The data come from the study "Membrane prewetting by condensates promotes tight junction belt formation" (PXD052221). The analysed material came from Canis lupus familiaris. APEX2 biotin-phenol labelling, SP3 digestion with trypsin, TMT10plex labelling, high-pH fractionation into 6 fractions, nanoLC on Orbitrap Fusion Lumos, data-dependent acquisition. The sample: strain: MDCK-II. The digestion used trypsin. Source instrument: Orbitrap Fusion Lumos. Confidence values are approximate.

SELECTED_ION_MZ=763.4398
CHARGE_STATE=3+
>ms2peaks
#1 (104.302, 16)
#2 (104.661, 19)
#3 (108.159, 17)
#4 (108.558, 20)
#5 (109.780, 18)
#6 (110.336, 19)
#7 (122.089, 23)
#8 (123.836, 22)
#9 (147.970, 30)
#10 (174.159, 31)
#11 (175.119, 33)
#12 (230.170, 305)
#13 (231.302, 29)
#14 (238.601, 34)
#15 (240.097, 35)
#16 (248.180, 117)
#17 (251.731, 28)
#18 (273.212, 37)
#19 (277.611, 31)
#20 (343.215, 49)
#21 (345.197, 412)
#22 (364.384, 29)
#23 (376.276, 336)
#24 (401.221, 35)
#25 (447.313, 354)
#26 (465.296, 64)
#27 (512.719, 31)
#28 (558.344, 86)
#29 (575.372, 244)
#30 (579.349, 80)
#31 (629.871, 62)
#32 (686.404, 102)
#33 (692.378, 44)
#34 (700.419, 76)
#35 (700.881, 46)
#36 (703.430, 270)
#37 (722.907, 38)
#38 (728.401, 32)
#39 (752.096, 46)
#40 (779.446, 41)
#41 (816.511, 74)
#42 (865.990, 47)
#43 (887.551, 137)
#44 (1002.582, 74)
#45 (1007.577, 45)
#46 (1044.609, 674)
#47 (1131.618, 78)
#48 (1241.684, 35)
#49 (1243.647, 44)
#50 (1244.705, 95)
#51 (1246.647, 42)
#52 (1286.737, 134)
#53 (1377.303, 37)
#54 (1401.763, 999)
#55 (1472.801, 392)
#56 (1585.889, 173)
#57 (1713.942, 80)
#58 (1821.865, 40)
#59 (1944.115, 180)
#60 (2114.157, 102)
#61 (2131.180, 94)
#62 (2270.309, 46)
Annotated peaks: 230.170 = intact tag | 343.215 = b_2-NH3^2 | 345.197 = b_1 | 376.276 = y_1 | 447.313 = y_2 | 465.296 = b_4^2 | 558.344 = y_3-NH3 | 575.372 = y_3 | 579.349 = b_6^2 | 686.404 = y_4-NH3 | 692.378 = b_8-H2O^2 | 700.419 = internal K[TMT6plex]LND | 703.430 = y_4 | 816.511 = y_5 | 887.551 = y_6 | 1002.582 = y_7 | 1044.609 = b_5 | 1131.618 = y_8 | 1244.705 = y_9 | 1286.737 = b_7 | 1401.763 = b_8 | 1472.801 = b_9 | 1585.889 = b_10 | 1713.942 = b_11 | 1944.115 = y_13
Possible identities:
* [TMT6plex]-N[Deamidated]K[TMT6plex]LNDLEDALQQAK[TMT6plex] 98%
Modifications: a TMT 6/10/11-plex tag on the N-terminus, deamidation on N1, a TMT 6/10/11-plex tag on K2 and a TMT 6/10/11-plex tag on K14
Molecular formula: C91[13C]12H173N22[15N]3O32
Monoisotopic mass: 2287.2992 Da
Precursor mass error: -0.7 ppm
Explained intensity: 79%
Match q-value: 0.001
Protein's organism: Homo sapiens
Stretches of unproven order: K2-N4